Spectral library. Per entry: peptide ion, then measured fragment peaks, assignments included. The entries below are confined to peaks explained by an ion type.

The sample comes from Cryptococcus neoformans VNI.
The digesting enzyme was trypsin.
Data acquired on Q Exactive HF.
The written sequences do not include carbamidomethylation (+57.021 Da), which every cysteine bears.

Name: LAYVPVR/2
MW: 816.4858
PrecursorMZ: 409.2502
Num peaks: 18
70.0657 1 imm. P
72.0814 4 imm. V
86.0969 100 imm. L/I
136.0757 28 imm. Y
157.1335 49 a2+
175.1189 10 y1+
185.1284 35 b2+
197.1283 4 int VP
207.1126 1 int AY-CO
235.1077 2 int AY
235.1439 13 int YV-CO
263.1380 5 int YV
348.1917 10 b3+
354.2130 4 y3-NH3+
371.2396 45 y3+
470.3079 15 y4+
633.3712 48 y5+
704.4080 14 y6+
Posterior probability: 99%